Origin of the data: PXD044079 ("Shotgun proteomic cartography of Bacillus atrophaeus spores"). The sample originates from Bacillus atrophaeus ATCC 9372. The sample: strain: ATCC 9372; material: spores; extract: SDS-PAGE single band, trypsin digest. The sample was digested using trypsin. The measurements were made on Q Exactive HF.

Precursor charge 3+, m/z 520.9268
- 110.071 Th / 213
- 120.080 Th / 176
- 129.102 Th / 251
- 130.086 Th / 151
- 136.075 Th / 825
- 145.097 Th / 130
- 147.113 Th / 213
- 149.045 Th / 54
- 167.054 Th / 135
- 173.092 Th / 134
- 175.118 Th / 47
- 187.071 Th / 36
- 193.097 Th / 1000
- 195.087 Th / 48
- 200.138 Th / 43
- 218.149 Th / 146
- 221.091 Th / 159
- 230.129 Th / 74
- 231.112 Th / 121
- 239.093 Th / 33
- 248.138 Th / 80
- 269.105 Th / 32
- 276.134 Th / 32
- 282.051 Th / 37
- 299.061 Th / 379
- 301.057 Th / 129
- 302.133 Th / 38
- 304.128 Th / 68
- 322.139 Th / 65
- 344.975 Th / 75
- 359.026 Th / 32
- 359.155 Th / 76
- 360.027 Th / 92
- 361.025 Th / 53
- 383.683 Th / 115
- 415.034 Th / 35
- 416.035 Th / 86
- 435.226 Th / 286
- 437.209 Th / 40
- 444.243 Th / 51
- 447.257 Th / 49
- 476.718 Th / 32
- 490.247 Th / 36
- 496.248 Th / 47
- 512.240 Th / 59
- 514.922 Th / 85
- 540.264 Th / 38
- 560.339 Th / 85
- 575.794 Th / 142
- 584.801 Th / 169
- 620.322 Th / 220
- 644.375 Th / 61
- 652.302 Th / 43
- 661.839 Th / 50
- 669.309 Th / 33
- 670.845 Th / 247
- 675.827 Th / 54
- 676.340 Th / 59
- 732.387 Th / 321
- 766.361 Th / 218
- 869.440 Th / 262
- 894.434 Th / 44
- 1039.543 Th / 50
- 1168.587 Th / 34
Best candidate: GYTAEGIHGDLTQAK (confidence 0.99)
Modified residues: none | Chemical formula: C67H105N19O24 | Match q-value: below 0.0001 | Protein: DEAD-box ATP-dependent RNA helicase CshA (cshA, A0ABM5M4I0) | Position in protein: 265-279 | Organism: Bacillus atrophaeus | Observed mass: 1559.759 Da
Annotated peaks:
  110.07 immonium H
  129.10 y1-H2O
  130.09 y1-NH3
  136.08 immonium Y
  145.10 internal TA-CO
  147.11 y1
  173.09 internal TA
  187.07 internal EG
  193.10 a2
  195.09 internal HG
  200.14 y2-H2O
  218.15 y2
  221.09 b2
  302.13 internal TAE
  304.13 b3-H2O
  322.14 b3
  359.16 internal TAEG
  435.23 y8^2+
  447.26 y4
  514.92 precursor-H2O^3+
  560.34 y5
  575.79 y11-H2O^2+
  584.80 y11^2+
  620.32 y12^2+
  661.84 y13-H2O^2+
  670.85 y13^2+
  732.39 y7
  869.44 y8
  1039.54 y10
  1168.59 y11